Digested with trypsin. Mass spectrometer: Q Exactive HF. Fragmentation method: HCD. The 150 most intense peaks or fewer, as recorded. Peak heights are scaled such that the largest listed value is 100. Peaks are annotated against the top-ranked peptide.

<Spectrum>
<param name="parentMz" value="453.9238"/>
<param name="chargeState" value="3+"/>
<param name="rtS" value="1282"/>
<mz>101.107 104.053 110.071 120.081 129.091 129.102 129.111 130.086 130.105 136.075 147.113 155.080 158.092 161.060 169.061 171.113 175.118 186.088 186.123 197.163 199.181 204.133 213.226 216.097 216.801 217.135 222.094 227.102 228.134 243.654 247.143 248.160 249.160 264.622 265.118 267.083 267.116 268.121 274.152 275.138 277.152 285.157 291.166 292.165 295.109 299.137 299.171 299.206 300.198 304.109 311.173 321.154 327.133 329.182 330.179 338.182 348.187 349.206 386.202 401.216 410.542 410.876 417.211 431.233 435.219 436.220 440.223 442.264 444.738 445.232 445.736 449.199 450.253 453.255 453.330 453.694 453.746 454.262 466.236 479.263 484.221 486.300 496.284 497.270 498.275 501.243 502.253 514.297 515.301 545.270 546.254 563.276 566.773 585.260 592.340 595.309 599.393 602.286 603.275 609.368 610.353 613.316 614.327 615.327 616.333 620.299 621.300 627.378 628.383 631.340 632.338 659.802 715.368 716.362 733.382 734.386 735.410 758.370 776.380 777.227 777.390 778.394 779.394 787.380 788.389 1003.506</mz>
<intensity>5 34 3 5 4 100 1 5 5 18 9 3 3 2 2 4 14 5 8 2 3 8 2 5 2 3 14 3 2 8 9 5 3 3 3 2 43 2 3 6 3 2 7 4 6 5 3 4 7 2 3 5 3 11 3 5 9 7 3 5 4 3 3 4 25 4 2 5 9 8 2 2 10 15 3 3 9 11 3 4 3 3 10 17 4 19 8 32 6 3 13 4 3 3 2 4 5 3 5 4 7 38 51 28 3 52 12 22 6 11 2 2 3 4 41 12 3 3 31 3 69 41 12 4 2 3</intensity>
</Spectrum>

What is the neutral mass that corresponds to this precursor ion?
The expression (m/z − 1.00728) × 3 evaluates to 1358.750 Da.

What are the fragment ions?
147.113 (y1 +K), 204.133 (y2 +G), 291.166 (y3 +S), 348.187 (y4 +G), 435.219 (y5 +S), 563.276 (y6 +Q), 620.299 (y7 +G), 733.382 (y8 +I), 186.123 (b2 +GK), 401.216 (b4 +TN), 514.297 (b5 +L), 627.378 (b6 +I), 129.102 (y1-H2O), 130.086 (y1-NH3), 330.179 (y4-H2O), 417.211 (y5-H2O), 545.270 (y6-H2O), 546.254 (y6-NH3), 602.286 (y7-H2O), 603.275 (y7-NH3), 715.368 (y8-H2O), 716.362 (y8-NH3), 496.284 (b5-H2O), 497.270 (b5-NH3), 609.368 (b6-H2O), 610.353 (b6-NH3), 486.300 (a5), 299.171 (internal IGQ), 311.173 (internal TNL-H2O), 329.182 (internal TNL), 386.202 (internal IGQS), 442.264 (internal TNLI), 101.107 (immonium K), 130.105 (y1-H2O M+1), 436.220 (y5 M+1), 498.275 (b5-NH3 M+1), 515.301 (b5 M+1), 621.300 (y7 M+1), 628.383 (b6 M+1), 734.386 (y8 M+1)

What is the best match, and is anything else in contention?
GKTNLIIGQSGSGK
ID confidence: secure

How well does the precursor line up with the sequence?
The calculated m/z equals 453.9245; accordingly, the error equals -1.6 ppm.

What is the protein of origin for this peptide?
Phospholipid/cholesterol/gamma-HCH transport system ATP-binding protein (SAMN05192545_0256, A0ABY0TZX7, Maribacter dokdonensis), residues 27 to 40; the same sequence is also encoded elsewhere (other genes: 3).